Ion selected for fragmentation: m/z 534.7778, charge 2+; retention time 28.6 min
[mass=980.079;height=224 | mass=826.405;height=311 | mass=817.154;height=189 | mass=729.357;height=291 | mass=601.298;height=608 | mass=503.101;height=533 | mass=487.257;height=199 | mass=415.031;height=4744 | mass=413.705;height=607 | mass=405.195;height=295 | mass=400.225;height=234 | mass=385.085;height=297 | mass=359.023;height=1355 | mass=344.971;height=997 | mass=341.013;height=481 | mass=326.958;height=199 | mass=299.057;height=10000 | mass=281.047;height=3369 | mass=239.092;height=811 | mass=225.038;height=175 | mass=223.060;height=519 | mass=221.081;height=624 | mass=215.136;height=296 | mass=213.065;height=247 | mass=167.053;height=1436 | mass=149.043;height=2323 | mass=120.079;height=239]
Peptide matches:
1. ELPQNSPQR, probability 90%
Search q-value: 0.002; Measured neutral mass: 1067.541 Da; Residues whose order the peaks leave open: E1-L2, P7-R9
Fragment assignments:
- 400.225: y3
- 487.257: y4
- 601.298: y5
- 729.357: y6
- 826.405: y7
- 413.705: y7^2
- 405.195: y7-17^2
- 215.136: a2

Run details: The sample: organism: Nicotiana benthamiana. Digestion of the proteins employed trypsin. The instrument was Orbitrap Exploris 480, and the fragmentation method was HCD.